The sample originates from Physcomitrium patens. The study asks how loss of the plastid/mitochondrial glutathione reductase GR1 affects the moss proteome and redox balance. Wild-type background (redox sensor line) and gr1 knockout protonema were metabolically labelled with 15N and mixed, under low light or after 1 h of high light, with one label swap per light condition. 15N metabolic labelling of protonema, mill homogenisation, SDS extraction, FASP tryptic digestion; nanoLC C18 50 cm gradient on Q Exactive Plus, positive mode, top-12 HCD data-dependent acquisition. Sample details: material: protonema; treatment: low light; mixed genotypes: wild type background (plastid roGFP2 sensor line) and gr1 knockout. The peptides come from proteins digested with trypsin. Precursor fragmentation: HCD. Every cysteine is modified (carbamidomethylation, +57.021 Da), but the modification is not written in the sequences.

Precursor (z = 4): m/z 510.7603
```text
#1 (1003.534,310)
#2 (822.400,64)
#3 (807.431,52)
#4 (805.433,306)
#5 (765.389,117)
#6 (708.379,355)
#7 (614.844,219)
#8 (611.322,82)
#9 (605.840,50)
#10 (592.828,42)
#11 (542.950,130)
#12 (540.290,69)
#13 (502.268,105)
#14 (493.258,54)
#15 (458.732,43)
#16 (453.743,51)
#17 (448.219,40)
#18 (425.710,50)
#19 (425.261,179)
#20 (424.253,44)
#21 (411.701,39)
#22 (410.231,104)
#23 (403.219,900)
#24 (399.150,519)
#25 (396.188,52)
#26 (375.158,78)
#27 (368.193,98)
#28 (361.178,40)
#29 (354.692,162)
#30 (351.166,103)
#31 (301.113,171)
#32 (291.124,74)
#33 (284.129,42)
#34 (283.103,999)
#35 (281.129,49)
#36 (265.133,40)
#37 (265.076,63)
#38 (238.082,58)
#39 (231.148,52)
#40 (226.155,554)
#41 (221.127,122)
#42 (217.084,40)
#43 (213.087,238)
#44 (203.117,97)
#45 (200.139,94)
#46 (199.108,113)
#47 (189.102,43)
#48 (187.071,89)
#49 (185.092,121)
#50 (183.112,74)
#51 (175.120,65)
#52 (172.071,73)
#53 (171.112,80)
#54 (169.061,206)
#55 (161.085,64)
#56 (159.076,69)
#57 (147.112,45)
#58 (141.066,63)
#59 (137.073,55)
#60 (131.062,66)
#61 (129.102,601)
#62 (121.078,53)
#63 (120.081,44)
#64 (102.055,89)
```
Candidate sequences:
  EGNLPDADPKPTPPADHLR, probability 99%
Mods: none
Formula: C88H138N26O30
Monoisotopic mass: 2039.0072 Da
Explained intensity: 73%
Cleavages seen: 13 of 18
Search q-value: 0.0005
From protein: L-ascorbate peroxidase (LOC112285230, A9U1S4)
Location: 216-234
Observed mass: 2039.012 Da
Peaks accounted for:
- a1, 102.055
- a2, 159.076
- b2-H2O, 169.061
- int. PT-CO, 171.112
- int. GN, 172.071
- y1, 175.120
- int. PD-CO, 185.092
- b2, 187.071
- int. PT, 199.108
- int. PD, 213.087
- int. PK, 226.155
- b3-H2O, 283.103
- b3, 301.113
- y6++, 354.692
- b4-H2O, 396.188
- int. PDAD, 399.150
- y7++, 403.219
- y11+++, 410.231
- int. PKPT, 424.253
- y3, 425.261
- y8++, 453.743
- y9-H2O++, 493.258
- y9++, 502.268
- y4, 540.290
- y15+++, 542.950
- y11-H2O++, 605.840
- y5, 611.322
- y11++, 614.844
- y6, 708.379
- y14++, 765.389
- y7, 805.433
- y9, 1003.534